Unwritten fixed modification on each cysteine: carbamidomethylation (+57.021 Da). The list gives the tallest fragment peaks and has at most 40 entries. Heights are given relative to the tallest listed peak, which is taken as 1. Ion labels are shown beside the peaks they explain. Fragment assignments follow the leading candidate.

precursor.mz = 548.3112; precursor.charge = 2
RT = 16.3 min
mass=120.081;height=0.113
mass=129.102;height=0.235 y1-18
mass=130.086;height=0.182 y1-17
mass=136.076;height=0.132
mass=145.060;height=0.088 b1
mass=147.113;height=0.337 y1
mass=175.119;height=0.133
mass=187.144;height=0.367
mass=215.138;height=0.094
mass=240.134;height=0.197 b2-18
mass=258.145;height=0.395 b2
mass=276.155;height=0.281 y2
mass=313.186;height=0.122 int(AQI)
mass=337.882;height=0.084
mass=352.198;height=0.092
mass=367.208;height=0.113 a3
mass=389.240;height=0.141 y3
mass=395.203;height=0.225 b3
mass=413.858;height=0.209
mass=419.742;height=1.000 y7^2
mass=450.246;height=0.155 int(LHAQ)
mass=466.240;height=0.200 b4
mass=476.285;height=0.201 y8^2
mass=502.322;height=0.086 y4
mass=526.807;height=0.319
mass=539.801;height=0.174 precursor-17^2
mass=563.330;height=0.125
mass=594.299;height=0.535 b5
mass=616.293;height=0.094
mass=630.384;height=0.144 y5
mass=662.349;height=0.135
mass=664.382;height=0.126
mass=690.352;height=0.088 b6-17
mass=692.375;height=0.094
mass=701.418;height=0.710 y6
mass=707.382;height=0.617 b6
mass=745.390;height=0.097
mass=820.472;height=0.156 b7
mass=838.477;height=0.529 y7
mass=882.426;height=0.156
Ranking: {"[+43.0058]-TLHAQIIEK": "99%"}
PTMs: carbamylation on the N-terminus; Calculated mass: 1094.6084 Da; Precursor mass error: -0.5 ppm; Source protein: Angiomotin (AMOT, Q4VCS5); Residues: 750-758; Protein's organism: Homo sapiens; Neutral mass: 1094.608 Da

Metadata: The sample analysed here came from Homo sapiens. Conditions of this sample: run type: fraction series; strain: HEK293; material: cells; fraction: 09. The digestion used trypsin. Precursor fragmentation: HCD.